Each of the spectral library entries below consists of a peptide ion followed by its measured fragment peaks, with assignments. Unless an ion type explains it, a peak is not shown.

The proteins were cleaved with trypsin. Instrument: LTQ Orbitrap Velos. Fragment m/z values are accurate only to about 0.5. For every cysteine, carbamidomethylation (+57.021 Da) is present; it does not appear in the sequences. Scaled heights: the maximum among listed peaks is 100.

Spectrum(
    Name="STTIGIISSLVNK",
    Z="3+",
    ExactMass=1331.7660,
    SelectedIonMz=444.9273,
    mz_values=np.array([261.11,280.65,324.22,343.72,360.23,361.20,380.87,387.31,403.27,421.90,460.39,473.33,487.47,537.10,560.32,561.35,573.32,647.39,648.35,686.42]),
    intensity_values=np.array([12,11,55,60,70,11,68,39,15,32,9,21,33,45,37,15,93,100,28,26]),
    annotation=["y2","y5^2","y6^2","b7^2","y3","y3 13C","y7^2","b8^2","b4","b9-18^2","b5","y4","b10^2","b11^2","y5","y5 13C","b6 or y11^2","y6","y6 13C","b7"]
)
Certainty: 99%

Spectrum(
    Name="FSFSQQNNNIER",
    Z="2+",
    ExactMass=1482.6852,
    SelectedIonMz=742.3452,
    mz_values=np.array([304.17,364.22,417.31,469.30,531.36,579.34,597.34,625.48,645.39,646.39,707.45,708.41,733.15,759.42,760.46,887.46,888.46,953.54,998.51,1015.55,1016.48,1067.47,1085.51,1102.55,1103.56,1163.52,1180.51,1181.54,1309.54]),
    intensity_values=np.array([37,20,28,12,41,13,23,100,40,14,33,18,77,86,28,94,44,13,12,40,19,13,13,55,30,17,18,13,15]),
    annotation=["y2","b3-18","y3","b4","y4","b5-18","b5","y10^2","y5","y5 13C","b6-18","b6-18 13C","p-18^2","y6","y6 13C","y7","y7 13C","b8","y8-17","y8","y8 13C","b9","y9-17","y9","y9 13C","b10-17","b10","b10 13C","b11"]
)
Certainty: 99%